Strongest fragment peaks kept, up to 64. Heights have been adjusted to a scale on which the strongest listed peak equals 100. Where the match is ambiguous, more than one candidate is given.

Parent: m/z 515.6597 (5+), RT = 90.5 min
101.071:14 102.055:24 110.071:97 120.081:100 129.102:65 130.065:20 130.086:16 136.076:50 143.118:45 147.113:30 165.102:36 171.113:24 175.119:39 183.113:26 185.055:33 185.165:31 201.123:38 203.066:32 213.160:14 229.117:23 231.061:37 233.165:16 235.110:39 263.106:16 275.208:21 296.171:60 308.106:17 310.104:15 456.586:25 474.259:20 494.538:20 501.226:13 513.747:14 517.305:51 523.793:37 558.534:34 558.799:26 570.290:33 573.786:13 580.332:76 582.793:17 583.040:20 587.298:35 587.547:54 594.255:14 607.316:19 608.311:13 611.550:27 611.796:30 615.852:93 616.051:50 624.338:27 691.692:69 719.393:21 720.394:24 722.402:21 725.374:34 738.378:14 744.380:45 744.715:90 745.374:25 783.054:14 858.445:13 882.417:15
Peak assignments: 175.119 -> y1, 296.171 -> y4(2+), 474.259 -> y8(2+), 523.793 -> y9(2+), 580.332 -> y10(2+), 615.852 -> y11(2+), 456.586 -> y12(3+), 624.338 -> y16(3+), 691.692 -> y18(3+), 725.374 -> y19(3+), 744.380 -> y20(3+), 229.117 -> b2, 201.123 -> a2, 110.071 -> imm. H, 136.076 -> imm. Y, 744.715 -> y20(3+) M+1
Sequences that fit:
1) IDDGTSDRPYSHALVAGIDRYPR (0.99)
Mods: none | Formula: C111H172N34O37 | Monoisotopic mass: 2573.2623 Da | Explained intensity: 39% | Backbone bonds with an ion: 12 of 22 | Species: Homo sapiens | Precursor neutral mass: 2573.262 Da | Order not shown by the fragments: I1-D2, S6-D7, R8-S11, A16-D19, R20-P22

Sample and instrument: The sample originates from Homo sapiens. Sample details: strain: primary erythroid progenitor (CFU-E) cells; material: whole cell lysate; clinical group: healthy donor; treatment: unstimulated, growth factor deprived; method: label-free LC-MS/MS, Q Exactive. Peptide fragmentation: HCD.